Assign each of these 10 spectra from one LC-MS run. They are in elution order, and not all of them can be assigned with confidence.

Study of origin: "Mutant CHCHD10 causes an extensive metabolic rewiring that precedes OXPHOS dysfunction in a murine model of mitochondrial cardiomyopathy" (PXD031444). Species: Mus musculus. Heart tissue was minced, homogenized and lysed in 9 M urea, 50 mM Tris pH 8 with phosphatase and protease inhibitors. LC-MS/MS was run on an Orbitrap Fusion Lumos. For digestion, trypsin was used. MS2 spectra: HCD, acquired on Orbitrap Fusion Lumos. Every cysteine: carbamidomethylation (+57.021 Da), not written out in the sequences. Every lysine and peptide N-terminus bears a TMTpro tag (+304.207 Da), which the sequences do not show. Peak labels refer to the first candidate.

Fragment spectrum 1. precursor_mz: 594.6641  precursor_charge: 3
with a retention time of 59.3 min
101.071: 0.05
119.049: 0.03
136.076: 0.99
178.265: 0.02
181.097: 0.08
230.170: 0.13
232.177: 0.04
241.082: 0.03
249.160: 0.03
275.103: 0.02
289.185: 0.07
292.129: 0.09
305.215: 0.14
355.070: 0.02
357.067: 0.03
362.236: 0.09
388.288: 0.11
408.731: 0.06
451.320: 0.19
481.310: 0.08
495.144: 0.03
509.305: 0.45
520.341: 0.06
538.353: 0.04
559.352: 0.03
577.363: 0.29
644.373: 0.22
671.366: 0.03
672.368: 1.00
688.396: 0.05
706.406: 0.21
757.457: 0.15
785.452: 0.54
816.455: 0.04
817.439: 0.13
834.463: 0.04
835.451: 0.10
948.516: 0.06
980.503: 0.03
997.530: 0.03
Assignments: y(1) at 451.32 | y(2) at 520.34 | y(3) at 577.36 | y(3)++ at 289.19 | y(4) at 706.41 | y(5) at 834.46 | y(6) at 997.53 | b(1) at 362.24 | b(2) at 509.31 | b(3) at 672.37 | b(4) at 785.45 | b(5) at 948.52 | y(3)-H2O at 559.35 | y(4)-H2O at 688.40 | y(5)-H2O at 816.46 | y(5)-NH3 at 817.44 | y(5)-H2O++ at 408.73 | y(6)-NH3 at 980.50 | a(2) at 481.31 | a(3) at 644.37 | a(4) at 757.46 | YQ internal at 292.13 | Imm-Q at 101.07 | Imm-Y at 136.08 | whole tag at 305.22
Best candidate: GFYIYQEGS[-18.0106]K 0.80

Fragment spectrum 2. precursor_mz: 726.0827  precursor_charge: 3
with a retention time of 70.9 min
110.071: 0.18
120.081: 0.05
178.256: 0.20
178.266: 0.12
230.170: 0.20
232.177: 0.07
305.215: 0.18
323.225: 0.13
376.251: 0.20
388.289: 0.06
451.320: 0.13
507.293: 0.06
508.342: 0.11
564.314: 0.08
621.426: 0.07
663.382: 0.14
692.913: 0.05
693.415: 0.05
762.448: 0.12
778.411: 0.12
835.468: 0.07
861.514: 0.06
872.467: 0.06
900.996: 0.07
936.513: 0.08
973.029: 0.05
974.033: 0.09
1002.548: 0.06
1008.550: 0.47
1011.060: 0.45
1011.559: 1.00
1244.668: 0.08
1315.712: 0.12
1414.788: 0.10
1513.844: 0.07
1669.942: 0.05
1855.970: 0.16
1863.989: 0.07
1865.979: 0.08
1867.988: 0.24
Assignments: y(1) at 451.32 | y(2) at 508.34 | y(3) at 621.43 | y(9) at 1244.67 | y(10) at 1315.71 | y(11) at 1414.79 | y(12) at 1513.84 | y(14) at 1669.94 | y(14)++ at 835.47 | y(15)++ at 901.00 | b(1) at 376.25 | b(2) at 507.29 | b(3) at 564.31 | b(4) at 663.38 | b(5) at 762.45 | b(6) at 861.51 | whole tag at 305.22
Best candidate: AMGVVVATGVNTEIGK and a sodium ion in place of a proton (+21.982 Da), position not fixed by the fragments 0.90

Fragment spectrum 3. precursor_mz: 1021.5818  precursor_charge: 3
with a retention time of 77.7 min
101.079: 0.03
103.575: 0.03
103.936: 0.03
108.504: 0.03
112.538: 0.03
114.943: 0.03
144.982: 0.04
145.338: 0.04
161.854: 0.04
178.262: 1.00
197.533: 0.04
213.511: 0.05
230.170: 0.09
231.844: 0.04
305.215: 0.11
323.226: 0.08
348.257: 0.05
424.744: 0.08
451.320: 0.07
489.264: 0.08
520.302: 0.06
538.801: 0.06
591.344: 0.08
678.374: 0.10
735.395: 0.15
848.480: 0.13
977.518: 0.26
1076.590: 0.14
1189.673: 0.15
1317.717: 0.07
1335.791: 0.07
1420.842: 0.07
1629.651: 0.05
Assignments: y(1) at 451.32 | b(2) at 520.30 | b(3) at 591.34 | b(4) at 678.37 | b(5) at 735.40 | b(6) at 848.48 | b(7) at 977.52 | b(8) at 1076.59 | b(9) at 1189.67 | y(8)-CH4SO at 1420.84 | whole tag at 305.22
Best candidate: SQASGIEVIQLFPEKGNM[+15.9949]GK selected as M+1 0.90 or SQASGIEVIQLFP[+15.9949]EKGNMGK selected as M+1 0.05

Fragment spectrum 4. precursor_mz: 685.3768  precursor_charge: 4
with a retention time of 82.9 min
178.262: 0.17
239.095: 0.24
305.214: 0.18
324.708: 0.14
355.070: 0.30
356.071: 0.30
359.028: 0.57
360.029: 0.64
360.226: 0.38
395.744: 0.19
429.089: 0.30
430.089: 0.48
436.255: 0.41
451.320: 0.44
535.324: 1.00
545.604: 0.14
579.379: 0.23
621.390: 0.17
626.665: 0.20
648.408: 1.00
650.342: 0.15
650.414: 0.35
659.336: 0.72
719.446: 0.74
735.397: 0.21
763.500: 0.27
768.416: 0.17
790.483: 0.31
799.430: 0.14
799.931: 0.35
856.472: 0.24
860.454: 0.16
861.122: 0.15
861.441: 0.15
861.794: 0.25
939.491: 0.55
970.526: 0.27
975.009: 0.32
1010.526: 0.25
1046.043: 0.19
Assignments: y(1) at 451.32 | y(2) at 579.38 | y(3) at 650.41 | y(4) at 763.50 | y(10)++ at 768.42 | y(14)++ at 939.49 | y(14)+++ at 626.67 | y(15)++ at 975.01 | y(15)+++ at 650.34 | y(16)++ at 1010.53 | y(17)++ at 1046.04 | y(18)+++ at 735.40 | b(1) at 436.26 | b(2) at 535.32 | b(3) at 648.41 | b(4) at 719.45 | b(5) at 790.48 | whole tag at 305.21
Best candidate: MVLAAAGGVEHQQLLDLAQK plus a calcium ion in place of two protons (+37.947 Da), site not determined 0.90

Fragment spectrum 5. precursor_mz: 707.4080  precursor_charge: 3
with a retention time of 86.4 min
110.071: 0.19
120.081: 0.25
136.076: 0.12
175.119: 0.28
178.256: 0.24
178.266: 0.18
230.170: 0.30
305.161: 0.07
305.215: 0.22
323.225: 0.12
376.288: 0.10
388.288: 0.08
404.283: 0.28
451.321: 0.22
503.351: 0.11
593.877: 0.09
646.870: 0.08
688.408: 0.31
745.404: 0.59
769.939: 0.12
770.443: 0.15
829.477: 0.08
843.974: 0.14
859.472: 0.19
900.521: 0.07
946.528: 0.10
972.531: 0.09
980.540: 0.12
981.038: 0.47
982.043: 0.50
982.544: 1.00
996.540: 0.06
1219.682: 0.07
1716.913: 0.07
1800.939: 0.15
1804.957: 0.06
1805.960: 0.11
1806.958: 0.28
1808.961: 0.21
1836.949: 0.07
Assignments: y(1) at 175.12 | y(5) at 745.40 | y(7)++ at 646.87 | y(11) at 1716.91 | b(1) at 404.28 | b(2) at 503.35 | b(7)++ at 688.41 | b(8)++ at 769.94 | y(2)-NH3 at 305.16 | a(1) at 376.29 | Imm-F at 120.08 | Imm-Y at 136.08 | whole tag at 305.22 | b(8)++ M+1 at 770.44
Best candidate: VVLD[-18.0106]DKDYFLFR 0.45 or VVLDD[-18.0106]KDYFLFR 0.45

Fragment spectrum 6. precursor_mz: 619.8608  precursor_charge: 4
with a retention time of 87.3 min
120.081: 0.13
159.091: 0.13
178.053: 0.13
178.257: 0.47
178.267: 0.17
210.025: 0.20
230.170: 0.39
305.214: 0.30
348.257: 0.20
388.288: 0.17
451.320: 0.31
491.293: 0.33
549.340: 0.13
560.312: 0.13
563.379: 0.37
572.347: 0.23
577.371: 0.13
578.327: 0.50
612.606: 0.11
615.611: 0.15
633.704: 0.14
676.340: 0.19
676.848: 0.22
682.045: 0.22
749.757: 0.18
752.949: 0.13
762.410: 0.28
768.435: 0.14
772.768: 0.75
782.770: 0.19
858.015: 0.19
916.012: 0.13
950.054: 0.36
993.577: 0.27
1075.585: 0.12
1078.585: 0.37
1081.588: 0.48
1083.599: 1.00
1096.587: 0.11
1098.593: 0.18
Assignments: y(1) at 451.32 | y(4)++ at 563.38 | y(7)++ at 752.95 | y(9)++ at 858.02 | y(9)+++ at 572.35 | y(11)++ at 950.05 | y(11)+++ at 633.70 | y(12)++ at 993.58 | b(1) at 491.29 | b(2) at 578.33 | b(4) at 762.41 | b(2)-H2O at 560.31 | precursor-NH3++++ at 615.61 | Imm-W at 159.09 | whole tag at 305.21
Best candidate: WSPSPLIEDLKEK, carrying a sodium ion in place of a proton (+21.982 Da) at an undetermined site 0.90

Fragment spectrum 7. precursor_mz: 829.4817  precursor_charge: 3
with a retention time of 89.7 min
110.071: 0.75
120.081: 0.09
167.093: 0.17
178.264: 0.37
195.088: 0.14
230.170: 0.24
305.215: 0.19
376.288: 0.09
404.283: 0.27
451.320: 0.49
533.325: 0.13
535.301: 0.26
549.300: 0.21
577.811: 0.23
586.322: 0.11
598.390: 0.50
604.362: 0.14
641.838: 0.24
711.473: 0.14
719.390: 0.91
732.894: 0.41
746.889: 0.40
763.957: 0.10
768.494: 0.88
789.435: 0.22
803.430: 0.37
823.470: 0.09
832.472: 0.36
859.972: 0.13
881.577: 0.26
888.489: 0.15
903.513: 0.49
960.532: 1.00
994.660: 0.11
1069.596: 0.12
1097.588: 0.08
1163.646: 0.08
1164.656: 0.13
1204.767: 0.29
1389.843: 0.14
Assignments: y(1) at 451.32 | y(2) at 598.39 | y(3) at 711.47 | y(4) at 768.49 | y(5) at 881.58 | y(6) at 994.66 | y(8) at 1204.77 | y(10) at 1389.84 | y(11)++ at 763.96 | b(1) at 404.28 | b(2) at 533.33 | b(3) at 604.36 | b(4) at 719.39 | b(5) at 832.47 | b(6) at 903.51 | b(7) at 960.53 | b(8) at 1097.59 | b(8)++ at 549.30 | b(9)++ at 577.81 | b(10)++ at 641.84 | b(12)++ at 746.89 | b(13)++ at 803.43 | b(14)++ at 859.97 | b(15)++ at 888.49 | a(1) at 376.29 | a(8) at 1069.60 | precursor-H2O+++ at 823.47 | GH-CO internal at 167.09 | GH internal at 195.09 | Imm-H at 110.07 | Imm-F at 120.08 | whole tag at 305.22
Best candidate: VEADLAGHGQE[-18.0106]VLIGLFK 0.90

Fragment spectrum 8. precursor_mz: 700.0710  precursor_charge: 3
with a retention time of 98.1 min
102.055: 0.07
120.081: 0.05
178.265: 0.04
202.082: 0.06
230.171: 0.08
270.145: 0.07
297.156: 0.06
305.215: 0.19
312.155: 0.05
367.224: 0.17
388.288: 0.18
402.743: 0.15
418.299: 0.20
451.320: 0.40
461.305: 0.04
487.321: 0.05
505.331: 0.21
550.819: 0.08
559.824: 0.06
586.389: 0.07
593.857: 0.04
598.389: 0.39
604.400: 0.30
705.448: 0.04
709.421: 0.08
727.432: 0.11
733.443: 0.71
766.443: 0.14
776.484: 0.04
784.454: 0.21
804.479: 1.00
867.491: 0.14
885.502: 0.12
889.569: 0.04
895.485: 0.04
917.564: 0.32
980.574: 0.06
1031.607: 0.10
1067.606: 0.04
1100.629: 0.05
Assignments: y(1) at 451.32 | y(2) at 598.39 | y(3) at 727.43 | y(4) at 784.45 | y(5) at 885.50 | y(7) at 1067.61 | b(1) at 418.30 | b(2) at 505.33 | b(3) at 604.40 | b(4) at 733.44 | b(5) at 804.48 | b(6) at 917.56 | b(7) at 1031.61 | b(8) at 1100.63 | y(3)-H2O at 709.42 | y(4)-H2O at 766.44 | y(5)-H2O at 867.49 | y(6)-H2O at 980.57 | b(2)-H2O at 487.32 | b(3)-H2O at 586.39 | a(4) at 705.45 | a(5) at 776.48 | a(6) at 889.57 | LNS[-18.0106] internal at 297.16 | Imm-E at 102.06 | Imm-F at 120.08 | whole tag at 305.22
Best candidate: LSVEALNS[-18.0106]LTGEFK 0.50 or LSVEALNSLT[-18.0106]GEFK 0.30

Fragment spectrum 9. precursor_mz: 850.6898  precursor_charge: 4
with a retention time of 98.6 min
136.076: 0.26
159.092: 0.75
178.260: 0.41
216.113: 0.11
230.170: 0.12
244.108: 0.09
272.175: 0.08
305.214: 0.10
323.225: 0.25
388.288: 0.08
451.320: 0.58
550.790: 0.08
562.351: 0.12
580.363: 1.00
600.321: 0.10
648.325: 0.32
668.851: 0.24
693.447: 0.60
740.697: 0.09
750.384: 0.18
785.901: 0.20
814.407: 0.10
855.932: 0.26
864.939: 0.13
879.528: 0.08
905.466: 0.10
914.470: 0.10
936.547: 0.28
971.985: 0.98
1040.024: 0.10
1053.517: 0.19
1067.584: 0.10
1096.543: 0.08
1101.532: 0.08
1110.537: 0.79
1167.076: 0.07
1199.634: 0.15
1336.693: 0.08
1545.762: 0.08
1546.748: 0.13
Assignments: y(1) at 451.32 | y(2) at 580.36 | y(3) at 693.45 | y(4) at 879.53 | y(5) at 936.55 | y(6) at 1067.58 | b(7)++ at 550.79 | b(8) at 1199.63 | b(8)++ at 600.32 | b(9) at 1336.69 | b(9)++ at 668.85 | b(10)++ at 750.38 | b(11)++ at 785.90 | b(12)++ at 814.41 | b(13)++ at 864.94 | b(14)++ at 914.47 | b(15)++ at 971.99 | b(15)+++ at 648.33 | b(16)++ at 1053.52 | b(17)++ at 1110.54 | b(17)+++ at 740.70 | b(18)++ at 1167.08 | y(2)-H2O at 562.35 | b(13)-H2O++ at 855.93 | b(14)-H2O++ at 905.47 | b(17)-H2O++ at 1101.53 | GW-CO internal at 216.11 | GW internal at 244.11 | Imm-Y at 136.08 | Imm-W at 159.09 | whole tag at 305.21
Best candidate: Q[-17.0265]EAHFSLVHYAGTVDYNIMGWLEK 0.65

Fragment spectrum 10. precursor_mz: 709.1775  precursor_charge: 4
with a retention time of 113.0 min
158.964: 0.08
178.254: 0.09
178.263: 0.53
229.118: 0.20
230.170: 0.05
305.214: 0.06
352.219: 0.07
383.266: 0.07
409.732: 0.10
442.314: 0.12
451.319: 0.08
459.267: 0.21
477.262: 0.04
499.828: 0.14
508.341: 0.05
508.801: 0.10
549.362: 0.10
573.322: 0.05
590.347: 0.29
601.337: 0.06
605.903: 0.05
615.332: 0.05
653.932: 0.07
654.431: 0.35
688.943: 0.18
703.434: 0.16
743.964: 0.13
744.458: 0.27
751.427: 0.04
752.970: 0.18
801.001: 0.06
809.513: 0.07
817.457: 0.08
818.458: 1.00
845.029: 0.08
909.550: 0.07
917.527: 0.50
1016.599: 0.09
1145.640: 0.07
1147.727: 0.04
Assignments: y(1) at 451.32 | y(2)++ at 442.31 | y(3)++ at 499.83 | y(4)++ at 549.36 | y(5)++ at 605.90 | y(6)++ at 654.43 | y(7)++ at 688.94 | y(8)++ at 752.97 | y(9)++ at 809.51 | y(10)++ at 845.03 | y(11)++ at 909.55 | b(2) at 477.26 | b(3) at 590.35 | b(4) at 703.43 | b(5) at 818.46 | b(6) at 917.53 | b(7) at 1016.60 | b(8) at 1145.64 | y(8)-H2O++ at 743.96 | y(8)-NH3++ at 744.46 | y(9)-NH3++ at 801.00 | LD internal at 229.12 | whole tag at 305.21
Best candidate: DGLLDVVEALQS[-18.0106]PLVDKK 0.90